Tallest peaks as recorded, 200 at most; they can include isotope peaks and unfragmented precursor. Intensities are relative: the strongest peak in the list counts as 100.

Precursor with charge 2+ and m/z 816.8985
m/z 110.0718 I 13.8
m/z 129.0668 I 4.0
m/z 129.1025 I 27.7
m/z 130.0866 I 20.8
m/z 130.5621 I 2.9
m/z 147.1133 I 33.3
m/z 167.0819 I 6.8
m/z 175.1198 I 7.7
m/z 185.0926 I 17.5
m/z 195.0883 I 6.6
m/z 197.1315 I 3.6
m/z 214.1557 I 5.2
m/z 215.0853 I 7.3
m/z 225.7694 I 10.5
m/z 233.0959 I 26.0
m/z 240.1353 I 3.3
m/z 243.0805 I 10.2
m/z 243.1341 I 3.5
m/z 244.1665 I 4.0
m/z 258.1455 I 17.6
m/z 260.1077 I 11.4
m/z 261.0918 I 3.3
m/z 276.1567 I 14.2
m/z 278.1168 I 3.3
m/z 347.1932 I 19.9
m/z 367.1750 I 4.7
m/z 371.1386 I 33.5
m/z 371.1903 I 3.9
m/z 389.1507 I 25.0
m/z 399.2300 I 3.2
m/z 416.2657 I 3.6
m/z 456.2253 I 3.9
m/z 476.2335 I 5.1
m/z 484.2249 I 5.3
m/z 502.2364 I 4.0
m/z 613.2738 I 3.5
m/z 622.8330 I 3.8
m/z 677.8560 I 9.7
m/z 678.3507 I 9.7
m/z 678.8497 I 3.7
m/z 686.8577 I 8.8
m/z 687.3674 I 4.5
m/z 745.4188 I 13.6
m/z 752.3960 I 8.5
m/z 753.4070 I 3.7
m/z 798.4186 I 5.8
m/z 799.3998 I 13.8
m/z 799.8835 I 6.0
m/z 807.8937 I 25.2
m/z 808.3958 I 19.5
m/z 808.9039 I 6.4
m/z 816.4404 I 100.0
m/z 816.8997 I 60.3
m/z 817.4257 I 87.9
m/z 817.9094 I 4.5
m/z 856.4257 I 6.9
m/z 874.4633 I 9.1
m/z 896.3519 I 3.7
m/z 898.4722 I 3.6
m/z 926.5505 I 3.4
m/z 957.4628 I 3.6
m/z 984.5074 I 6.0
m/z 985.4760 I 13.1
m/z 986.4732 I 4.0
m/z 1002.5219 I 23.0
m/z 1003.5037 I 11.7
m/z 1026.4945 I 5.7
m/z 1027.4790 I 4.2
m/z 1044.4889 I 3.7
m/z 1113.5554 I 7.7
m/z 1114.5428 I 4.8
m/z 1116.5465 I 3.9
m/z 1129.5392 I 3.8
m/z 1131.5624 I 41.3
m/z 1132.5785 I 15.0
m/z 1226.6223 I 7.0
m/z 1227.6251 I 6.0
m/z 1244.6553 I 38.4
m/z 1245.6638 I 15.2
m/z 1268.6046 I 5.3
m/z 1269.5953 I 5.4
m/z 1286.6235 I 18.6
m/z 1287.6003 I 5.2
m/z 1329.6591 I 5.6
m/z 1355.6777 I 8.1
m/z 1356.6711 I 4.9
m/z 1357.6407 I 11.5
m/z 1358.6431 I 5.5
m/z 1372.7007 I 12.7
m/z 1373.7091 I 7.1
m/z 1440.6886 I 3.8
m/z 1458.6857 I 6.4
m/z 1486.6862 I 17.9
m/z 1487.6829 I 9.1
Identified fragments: y1 147.1133; y2 276.1567; y3 347.1932; y4 476.2335; y6 745.4188; y7 874.4633; y8 1002.5219; y9 1131.5624; y10 1244.6553; y10++ 622.8330; y11 1372.7007; y11++ 686.8577; b2 261.0918; b3 389.1507; b4 502.2364; b8 1044.4889; b10 1286.6235; b11 1357.6407; b12 1486.6862; y1-H2O 129.1025; y1-NH3 130.0866; y2-H2O 258.1455; y8-H2O 984.5074; y8-NH3 985.4760; y9-H2O 1113.5554; y9-NH3 1114.5428; y10-H2O 1226.6223; y11-NH3 1355.6777; y11-H2O++ 677.8560; y11-NH3++ 678.3507; b2-H2O 243.0805; b3-H2O 371.1386; b4-H2O 484.2249; b5-H2O 613.2738; b10-H2O 1268.6046; b10-NH3 1269.5953; a2 233.0959; a12 1458.6857; parent-H2O++ 807.8937; parent++ 816.8997; int(LE) 243.1341; int(MQ) 260.1077; int(QLE) 371.1903; y11-NH3++ isotope 678.8497; parent-H2O++ isotope 808.3958; parent-H2O++ 2nd isotope 808.9039; y8-NH3 isotope 986.4732; y10-H2O isotope 1227.6251; y10 isotope 1245.6638; y11-NH3 isotope 1356.6711; b11 isotope 1358.6431; y11 isotope 1373.7091; b12 isotope 1487.6829
Interpretation: EMQLEQERIEAEK 99%
PTMs: none
Molecular formula: C67H113N19O26S
Precursor mass error: -0.0 ppm
Share of listed intensity explained: 63%
Bonds covered: 11 of 12
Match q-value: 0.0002
Precursor neutral mass: 1631.782 Da
Residues the ladder does not order: E1-M2

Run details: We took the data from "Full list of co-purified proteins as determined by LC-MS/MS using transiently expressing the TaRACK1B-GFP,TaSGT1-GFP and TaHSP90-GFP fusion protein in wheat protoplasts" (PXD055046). Source organism: Triticum aestivum. The sample: material: protoplasts; genotype: transient expression of TaSGT1-GFP; treatment: bait TaSGT1-GFP; time: 16 h after transfection; extract: immunoprecipitation eluate. Digested with trypsin. Ions fragmented via HCD.